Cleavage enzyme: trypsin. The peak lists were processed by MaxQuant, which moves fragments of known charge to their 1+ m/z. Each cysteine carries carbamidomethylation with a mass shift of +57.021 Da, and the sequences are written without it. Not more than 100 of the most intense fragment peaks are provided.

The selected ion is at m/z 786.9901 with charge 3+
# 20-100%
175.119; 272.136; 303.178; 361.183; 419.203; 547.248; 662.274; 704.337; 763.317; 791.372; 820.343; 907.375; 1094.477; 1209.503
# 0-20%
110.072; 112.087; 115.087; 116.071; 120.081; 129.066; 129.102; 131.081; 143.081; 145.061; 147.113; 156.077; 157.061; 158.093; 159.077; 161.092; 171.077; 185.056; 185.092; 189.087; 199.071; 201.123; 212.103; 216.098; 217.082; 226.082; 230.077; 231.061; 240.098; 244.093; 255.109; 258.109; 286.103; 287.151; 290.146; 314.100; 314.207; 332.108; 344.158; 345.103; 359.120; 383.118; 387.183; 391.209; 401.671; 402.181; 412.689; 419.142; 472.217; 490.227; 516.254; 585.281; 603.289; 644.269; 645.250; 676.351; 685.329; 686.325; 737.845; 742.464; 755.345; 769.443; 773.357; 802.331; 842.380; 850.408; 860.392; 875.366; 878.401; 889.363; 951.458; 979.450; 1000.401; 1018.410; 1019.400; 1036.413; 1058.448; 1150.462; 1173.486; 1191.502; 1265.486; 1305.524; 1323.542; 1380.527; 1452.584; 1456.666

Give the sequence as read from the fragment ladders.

The precursor's neutral mass is 2357.948 Da, given m/z 786.9901 and charge 3+.

y ions read from the C-terminal end; the starting point is water plus a proton (19.018):
y1 175.119: +156.101 = R
y2 290.146: +115.027 = D
y3 361.183: +71.037 = A
y4 490.227: +129.044 = E
y5 547.248: +57.021 = G
y6 662.274: +115.026 = D
y7 763.317: +101.043 = T
y8 820.343: +57.026 = G
y9 907.375: +87.032 = S
y10 1036.413: +129.038 = E
y11 1150.462: +114.049 = N
y12 1265.486: +115.024 = D
y13 1380.527: +115.041 = D
The gap from the last y ion to the whole peptide (MH+) is 978.43, which corresponds to a gap, left open

b-ion ladder, read starting at the N-terminus, from a single proton (1.007):
b2 272.136: +271.129 = a gap (could be D + R, in either order)
b3 419.203: +147.067 = F
b4 516.254: +97.051 = P
b5 603.289: +87.035 = S
b6 704.337: +101.048 = T
b7 791.372: +87.035 = S
b8 878.401: +87.029 = S
b9 979.450: +101.049 = T
b10 1094.477: +115.027 = D
b11 1209.503: +115.026 = D
b12 1323.542: +114.039 = N
b13 1452.584: +129.042 = E

That gives {271.129}FPSTSSTDDNESGTDGEADR; these steps do not settle the rest.

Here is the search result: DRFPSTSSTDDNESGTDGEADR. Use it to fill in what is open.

DR accounts for the 271.129 gap (calc. 271.128).
The peptide's calculated mass is 2357.948 Da.

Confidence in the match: 99%
Fragment assignments: 175.119 [y1], 290.146 [y2], 361.183 [y3], 490.227 [y4], 547.248 [y5], 662.274 [y6], 763.317 [y7], 820.343 [y8], 907.375 [y9], 1036.413 [y10], 1150.462 [y11], 1265.486 [y12], 1380.527 [y13], 272.136 [b2], 419.203 [b3], 516.254 [b4], 603.289 [b5], 704.337 [b6], 791.372 [b7], 878.401 [b8], 979.450 [b9], 1094.477 [b10], 1209.503 [b11], 1323.542 [b12], 1452.584 [b13], 158.093 [y1-NH3], 344.158 [y3-NH3], 472.217 [y4-H2O], 644.269 [y6-H2O], 645.250 [y6-NH3], 802.331 [y8-H2O], 401.671 [y8-H2O²⁺], 889.363 [y9-H2O], 1018.410 [y10-H2O], 1019.400 [y10-NH3], 255.109 [b2-NH3], 402.181 [b3-NH3], 585.281 [b5-H2O], 686.325 [b6-H2O], 773.357 [b7-H2O], 387.183 [b7-H2O²⁺], 860.392 [b8-H2O], 1191.502 [b11-H2O], 1305.524 [b12-H2O], 391.209 [a3], 850.408 [a8], 951.458 [a9], 131.081 [internal GT-CO], 145.061 [internal SG], 159.077 [internal GT], 161.092 [internal ST-CO], 171.077 [internal ST-H2O], 185.092 [internal PS], 189.087 [internal ST], 199.071 [internal TD-H2O], 216.098 [internal NE-CO], 217.082 [internal TD], 226.082 [internal NE-H2O], 230.077 [internal DN], 231.061 [internal DD], 240.098 [internal GEA-H2O], 244.093 [internal NE], 258.109 [internal GEA], 314.100 [internal TDD-H2O], 332.108 [internal TDD], 345.103 [internal DDN], 359.120 [internal DNE], 419.142 [internal STDD], 112.087 [R-NH3 immonium], 120.081 [F immonium]